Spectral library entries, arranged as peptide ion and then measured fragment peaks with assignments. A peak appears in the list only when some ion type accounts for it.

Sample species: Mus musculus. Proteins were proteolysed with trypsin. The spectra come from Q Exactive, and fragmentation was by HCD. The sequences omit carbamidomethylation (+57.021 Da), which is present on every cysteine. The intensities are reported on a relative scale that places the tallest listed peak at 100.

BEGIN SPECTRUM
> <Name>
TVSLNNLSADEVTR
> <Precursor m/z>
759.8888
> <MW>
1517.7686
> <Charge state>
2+
173.128 | 100 "a2";
175.118 | 19 "y1";
183.112 | 3 "b2-H2O";
201.122 | 43 "b2";
228.133 | 4 "int LN";
229.092 | 9 "int NN";
270.143 | 26 "b3-H2O";
276.166 | 7 "y2";
288.154 | 22 "b3";
315.164 | 7 "int SLN";
342.176 | 6 "int LNN";
375.233 | 8 "y3";
383.227 | 5 "b4-H2O";
429.207 | 4 "int SLNN";
504.276 | 21 "y4";
619.304 | 10 "y5";
690.339 | 28 "y6";
777.370 | 92 "y7";
890.455 | 31 "y8";
987.469 | 9 "y9-NH3";
1004.497 | 35 "y9";
1101.513 | 10 "y10-NH3";
1118.540 | 45 "y10";
1231.623 | 11 "y11";
1301.628 | 12 "y12-NH3";
1318.658 | 37 "y12"
END SPECTRUM
Assignment confidence: 99%

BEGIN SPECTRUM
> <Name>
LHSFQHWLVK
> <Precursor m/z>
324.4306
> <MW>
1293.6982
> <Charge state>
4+
110.071 | 100 "immonium H";
120.080 | 91 "immonium F";
129.102 | 49 "y1-H2O";
130.086 | 54 "y1-NH3";
147.112 | 63 "y1";
159.091 | 73 "immonium W";
234.123 | 14 "b4-H2O++";
246.180 | 32 "y2";
251.149 | 64 "b2";
338.181 | 17 "b3";
359.264 | 13 "y3";
397.221 | 17 "y6-NH3++";
545.344 | 13 "y4"
END SPECTRUM
Assignment confidence: 99%

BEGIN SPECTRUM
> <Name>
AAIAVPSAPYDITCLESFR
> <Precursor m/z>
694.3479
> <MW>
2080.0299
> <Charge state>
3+
157.133 | 12 "int AI-CO";
158.092 | 11 "y1-NH3";
167.081 | 36 "int PS-H2O";
171.112 | 22 "int AV";
175.118 | 48 "y1";
185.091 | 25 "int PS";
185.128 | 20 "int AI";
197.128 | 17 "int VP";
238.118 | 38 "int PSA-H2O";
256.128 | 21 "int PSA";
256.165 | 76 "b3";
268.164 | 11 "int AVP";
299.207 | 13 "a4";
322.186 | 30 "y2";
327.202 | 82 "b4";
355.233 | 13 "int AIAV";
376.149 | 60 "int PYD";
398.275 | 12 "a5";
409.218 | 37 "y3";
426.270 | 14 "b5";
538.260 | 38 "y4";
631.270 | 39 "int PSAPYD";
651.344 | 41 "y5";
700.826 | 20 "y11++";
811.374 | 65 "y6";
912.422 | 100 "y7";
1025.506 | 40 "y8";
1140.532 | 47 "y9";
1303.594 | 26 "y10";
1400.649 | 70 "y11";
1471.680 | 12 "y12"
END SPECTRUM
Assignment confidence: 99%